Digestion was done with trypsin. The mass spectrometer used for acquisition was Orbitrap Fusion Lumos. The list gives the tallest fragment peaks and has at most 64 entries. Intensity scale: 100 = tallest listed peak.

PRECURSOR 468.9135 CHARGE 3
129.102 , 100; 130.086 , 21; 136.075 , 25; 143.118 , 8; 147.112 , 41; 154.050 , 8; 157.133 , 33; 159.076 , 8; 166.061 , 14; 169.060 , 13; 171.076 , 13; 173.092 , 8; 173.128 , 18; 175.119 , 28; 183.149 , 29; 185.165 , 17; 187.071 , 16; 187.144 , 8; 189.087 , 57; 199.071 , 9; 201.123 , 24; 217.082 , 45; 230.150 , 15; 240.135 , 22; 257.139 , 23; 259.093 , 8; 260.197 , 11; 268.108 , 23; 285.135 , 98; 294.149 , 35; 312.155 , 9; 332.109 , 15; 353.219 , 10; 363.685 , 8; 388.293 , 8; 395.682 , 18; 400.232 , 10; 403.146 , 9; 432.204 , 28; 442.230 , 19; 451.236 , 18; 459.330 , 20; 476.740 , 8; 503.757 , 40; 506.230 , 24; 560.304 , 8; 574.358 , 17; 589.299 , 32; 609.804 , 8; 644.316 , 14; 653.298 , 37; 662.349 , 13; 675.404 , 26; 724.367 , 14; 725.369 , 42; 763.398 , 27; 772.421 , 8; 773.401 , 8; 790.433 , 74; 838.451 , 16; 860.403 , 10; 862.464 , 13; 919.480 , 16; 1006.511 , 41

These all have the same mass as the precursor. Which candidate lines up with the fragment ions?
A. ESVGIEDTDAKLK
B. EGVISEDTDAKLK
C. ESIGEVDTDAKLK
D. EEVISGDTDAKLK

B (EGVISEDTDAKLK).

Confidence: confident, 99%
Assignments: 129.10 is y1-H2O, 130.09 is y1-NH3, 147.11 is y1, 159.08 is a2, 169.06 is b2-H2O, 187.07 is b2, 260.20 is y2, 332.11 is internal-SED, 388.29 is y3, 403.15 is internal-DTDA, 451.24 is y8-H2O 2+, 459.33 is y4, 503.76 is y9 2+, 560.30 is y10 2+, 574.36 is y5, 675.40 is y6, 772.42 is y7-H2O, 773.40 is y7-NH3, 790.43 is y7, 919.48 is y8, 1006.51 is y9